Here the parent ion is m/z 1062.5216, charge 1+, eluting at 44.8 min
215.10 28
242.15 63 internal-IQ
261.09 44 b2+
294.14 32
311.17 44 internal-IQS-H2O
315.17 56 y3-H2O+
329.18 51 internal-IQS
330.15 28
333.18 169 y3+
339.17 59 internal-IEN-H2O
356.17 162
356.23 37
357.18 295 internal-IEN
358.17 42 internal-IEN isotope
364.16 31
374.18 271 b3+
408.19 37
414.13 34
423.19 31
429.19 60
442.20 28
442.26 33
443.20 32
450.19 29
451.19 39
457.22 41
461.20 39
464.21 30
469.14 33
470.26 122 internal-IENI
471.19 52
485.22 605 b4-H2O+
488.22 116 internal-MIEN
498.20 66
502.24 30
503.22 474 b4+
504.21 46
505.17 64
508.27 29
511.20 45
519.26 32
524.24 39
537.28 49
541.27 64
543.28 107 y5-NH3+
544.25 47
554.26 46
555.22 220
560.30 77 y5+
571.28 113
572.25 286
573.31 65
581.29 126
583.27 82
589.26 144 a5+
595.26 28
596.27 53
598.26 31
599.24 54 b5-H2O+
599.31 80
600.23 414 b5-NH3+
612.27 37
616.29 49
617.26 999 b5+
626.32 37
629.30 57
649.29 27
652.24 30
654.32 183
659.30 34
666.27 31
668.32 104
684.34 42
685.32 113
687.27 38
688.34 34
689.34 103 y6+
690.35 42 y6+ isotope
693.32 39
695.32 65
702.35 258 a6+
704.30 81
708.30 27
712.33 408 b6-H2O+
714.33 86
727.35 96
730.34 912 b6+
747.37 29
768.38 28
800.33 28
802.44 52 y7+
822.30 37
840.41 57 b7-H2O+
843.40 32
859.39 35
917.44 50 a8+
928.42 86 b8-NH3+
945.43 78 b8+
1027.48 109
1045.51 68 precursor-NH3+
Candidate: EMIENIQSV
Conf.: near certain
Modified residues: none | Monoisotopic mass: 1061.5063 Da | Backbone bonds with an ion: 6 of 8 | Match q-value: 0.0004 | Neutral mass: 1061.514 Da | Residues the ladder does not order: E1-M2, Q7-S8

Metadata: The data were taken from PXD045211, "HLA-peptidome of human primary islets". In terms of species, the sample is from Homo sapiens. Recorded for this sample: material: pancreatic islets; clinical group: non-diabetic donor; treatment: none (untreated); extract: HLA class I-bound peptides (W6/32 immunoprecipitation). Keep in mind that nobody digested this sample with a protease before measuring it. The peptides were measured on timsTOF SCP.